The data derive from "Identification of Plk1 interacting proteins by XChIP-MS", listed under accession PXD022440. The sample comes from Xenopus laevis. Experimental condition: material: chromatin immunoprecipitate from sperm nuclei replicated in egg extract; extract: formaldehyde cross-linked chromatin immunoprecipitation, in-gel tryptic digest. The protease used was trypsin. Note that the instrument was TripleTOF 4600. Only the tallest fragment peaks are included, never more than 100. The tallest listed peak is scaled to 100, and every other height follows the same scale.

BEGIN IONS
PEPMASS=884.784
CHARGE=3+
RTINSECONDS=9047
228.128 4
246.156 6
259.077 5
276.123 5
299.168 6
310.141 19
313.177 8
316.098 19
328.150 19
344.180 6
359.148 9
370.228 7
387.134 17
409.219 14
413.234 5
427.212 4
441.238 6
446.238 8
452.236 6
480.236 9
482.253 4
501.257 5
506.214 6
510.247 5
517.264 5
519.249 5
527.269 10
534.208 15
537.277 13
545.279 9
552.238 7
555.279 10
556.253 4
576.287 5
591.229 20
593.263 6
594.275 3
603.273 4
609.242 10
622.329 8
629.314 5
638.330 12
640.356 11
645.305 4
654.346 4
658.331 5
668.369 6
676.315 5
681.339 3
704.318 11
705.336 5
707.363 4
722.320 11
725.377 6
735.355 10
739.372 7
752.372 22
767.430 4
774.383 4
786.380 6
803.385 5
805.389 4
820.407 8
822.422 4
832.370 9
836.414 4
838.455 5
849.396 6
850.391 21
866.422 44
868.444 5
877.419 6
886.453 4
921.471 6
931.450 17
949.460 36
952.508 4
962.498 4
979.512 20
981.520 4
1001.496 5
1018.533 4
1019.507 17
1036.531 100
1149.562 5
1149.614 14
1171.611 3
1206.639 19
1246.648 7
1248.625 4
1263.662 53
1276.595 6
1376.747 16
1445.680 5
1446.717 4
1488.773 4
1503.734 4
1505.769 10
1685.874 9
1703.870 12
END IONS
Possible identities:
* EM(+15.99)GAFGLQVPTELGGLGLNNTQYAR: 99%
Calculated monoisotopic mass: 2651.3014 Da; Intensity explained: 65%; Cleavages seen: 17 of 24; Taxon: Xenopus laevis; Order not fixed by the main ion series: E1-G6, P10-T11, A24-R25
Explained peaks: y2 (246.16), b2-H2O (259.08), b3-H2O (316.10), b4-H2O (387.13), y3 (409.22), int(PTEL) (441.24), y9-NH3 2+ (510.25), b5-H2O (534.21), y4 (537.28), int(PTELGG) (555.28), b6-H2O (591.23), b6 (609.24), y5 (638.33), b7-CH4SO (658.33), b7-H2O (704.32), b7 (722.32), y6-NH3 (735.36), y6 (752.37), b8-H2O (832.37), y7-NH3 (849.40), b8 (850.39), y7 (866.42), b9-H2O (931.45), b9 (949.46), y8-NH3 (962.50), y8 (979.51), y9-H2O (1018.53), y9-NH3 (1019.51), y9 (1036.53), y10 (1149.61), y11 (1206.64), y12-NH3 (1246.65), y12 (1263.66), b12 (1276.60), y13 (1376.75), b14 (1446.72), y14-NH3 (1488.77), b15 (1503.73), y14 (1505.77), y16-H2O (1685.87), y16 (1703.87)